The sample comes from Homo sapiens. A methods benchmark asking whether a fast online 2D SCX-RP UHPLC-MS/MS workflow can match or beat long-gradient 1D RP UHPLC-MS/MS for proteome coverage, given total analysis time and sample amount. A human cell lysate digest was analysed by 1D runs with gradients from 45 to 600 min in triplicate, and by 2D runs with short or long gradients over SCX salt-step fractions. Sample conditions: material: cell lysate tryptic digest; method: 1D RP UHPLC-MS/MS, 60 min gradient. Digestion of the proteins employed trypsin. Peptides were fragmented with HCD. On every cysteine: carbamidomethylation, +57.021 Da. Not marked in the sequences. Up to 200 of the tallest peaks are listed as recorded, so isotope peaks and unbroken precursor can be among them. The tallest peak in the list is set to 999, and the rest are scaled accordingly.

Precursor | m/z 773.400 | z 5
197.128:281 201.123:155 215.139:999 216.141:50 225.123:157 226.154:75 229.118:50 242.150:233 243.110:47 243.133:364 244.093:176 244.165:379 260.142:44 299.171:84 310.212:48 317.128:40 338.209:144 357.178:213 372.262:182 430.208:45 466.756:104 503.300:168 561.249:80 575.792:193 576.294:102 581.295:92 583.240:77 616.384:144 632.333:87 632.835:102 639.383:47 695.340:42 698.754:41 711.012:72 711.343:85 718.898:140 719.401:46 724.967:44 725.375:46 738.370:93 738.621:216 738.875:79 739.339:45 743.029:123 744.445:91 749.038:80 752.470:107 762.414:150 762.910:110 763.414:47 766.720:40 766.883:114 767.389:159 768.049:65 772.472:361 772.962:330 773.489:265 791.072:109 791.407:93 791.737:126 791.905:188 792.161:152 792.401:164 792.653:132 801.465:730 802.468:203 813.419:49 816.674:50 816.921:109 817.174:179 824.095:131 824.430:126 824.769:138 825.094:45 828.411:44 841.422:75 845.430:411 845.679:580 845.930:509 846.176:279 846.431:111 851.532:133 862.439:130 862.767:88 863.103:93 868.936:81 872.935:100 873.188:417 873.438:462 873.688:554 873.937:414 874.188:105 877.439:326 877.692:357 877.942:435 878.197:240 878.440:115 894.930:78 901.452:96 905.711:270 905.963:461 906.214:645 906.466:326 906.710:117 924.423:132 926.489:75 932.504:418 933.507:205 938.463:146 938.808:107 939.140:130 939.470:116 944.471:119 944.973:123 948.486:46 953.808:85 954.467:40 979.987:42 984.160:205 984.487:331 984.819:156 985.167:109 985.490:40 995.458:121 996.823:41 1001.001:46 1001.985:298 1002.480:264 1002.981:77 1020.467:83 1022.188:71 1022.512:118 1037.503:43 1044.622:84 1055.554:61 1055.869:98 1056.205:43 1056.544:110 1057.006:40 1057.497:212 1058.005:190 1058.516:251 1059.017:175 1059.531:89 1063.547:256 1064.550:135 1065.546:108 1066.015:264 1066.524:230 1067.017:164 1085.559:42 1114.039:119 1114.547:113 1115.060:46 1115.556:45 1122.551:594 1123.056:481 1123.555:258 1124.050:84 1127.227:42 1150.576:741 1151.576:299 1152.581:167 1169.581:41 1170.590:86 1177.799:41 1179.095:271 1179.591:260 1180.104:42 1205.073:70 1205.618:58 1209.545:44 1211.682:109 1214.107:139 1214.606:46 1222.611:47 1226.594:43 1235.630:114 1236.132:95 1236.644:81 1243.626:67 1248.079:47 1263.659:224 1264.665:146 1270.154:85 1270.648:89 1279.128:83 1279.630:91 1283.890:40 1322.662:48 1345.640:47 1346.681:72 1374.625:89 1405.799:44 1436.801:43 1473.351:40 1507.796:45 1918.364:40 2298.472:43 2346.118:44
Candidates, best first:
1) EIIQDVTLHDLDVANARPQGGQDILSMMGQLMKPK isolated at M+1 70%
2) EIIQDVTLHDLDVAN[Deamidated]ARPQGGQDILSMMGQLMKPK 5%
Observed mass: 3861.964 Da (M+1 peak)
Explained peaks for the leading candidate:
y_2	244.165
y_3	372.262
y_4	503.300
y_5	616.384
y_6	744.445
y_7	801.465
y_8	932.504
y_8++	466.756
y_9	1063.547
y_10	1150.576
y_10++	575.792
y_11	1263.659
y_11++	632.333
y_18++	979.987
y_21+++	767.389
y_23++	1235.630
y_23+++	824.095
y_24+++	862.439
y_27+++	984.160
y_32+++	1169.581
b_2	243.133
b_22+++	791.072
b_23++	1243.626
y_2-H2O	226.154
b_2-H2O	225.123
b_3-H2O	338.209
b_5-H2O	581.295
b_19-NH3++	1056.544
a_2	215.139
internal-QGG	243.110
internal-GQL	299.171
internal-MGQ	317.128
internal-IQD	357.178
internal-MGQL	430.208
a_2 isotope	216.141
y_10++ isotope	576.294
y_11++ isotope	632.835
b_22+++ isotope	791.407
b_22+++ 2nd isotope	791.737
y_7 isotope	802.468
y_23+++ isotope	824.430
y_23+++ 2nd isotope	824.769
y_24+++ isotope	862.767
y_24+++ 2nd isotope	863.103
y_8 isotope	933.507
y_27+++ isotope	984.487
y_27+++ 2nd isotope	984.819
y_9 isotope	1064.550
y_9 2nd isotope	1065.546
y_10 isotope	1151.576
y_10 2nd isotope	1152.581
y_23++ isotope	1236.132
y_11 isotope	1264.665